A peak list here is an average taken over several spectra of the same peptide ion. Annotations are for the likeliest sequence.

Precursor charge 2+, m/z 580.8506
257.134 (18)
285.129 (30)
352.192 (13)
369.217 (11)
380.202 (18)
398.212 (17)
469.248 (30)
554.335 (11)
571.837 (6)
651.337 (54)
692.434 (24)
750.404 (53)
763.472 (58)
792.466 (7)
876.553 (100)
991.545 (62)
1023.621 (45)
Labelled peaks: 369.217 is y3 +PPR, 692.434 is y6 +IPL, 763.472 is y7 +A, 876.553 is y8 +L, 1023.621 is y9 +F, 285.129 is b2 +HF, 398.212 is b3 +L, 469.248 is b4 +A, 792.466 is b7 +IPL, 352.192 is y3-NH3, 380.202 is b3-H2O, 257.134 is a2, 571.837 is p-H2O^2
Likeliest peptide: HFLAIPLPPR
Estimated confidence: high
Calculated monoisotopic mass: 1159.6866 Da; Matched intensity: 68%; Source protein: Small ribosomal subunit protein uS17c (RPS17, Q9TJN6); Taxon: Zea mays; Order not shown by the fragments: I5-L7, P8-R10

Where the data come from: Sample from Zea mays. These are CID spectra.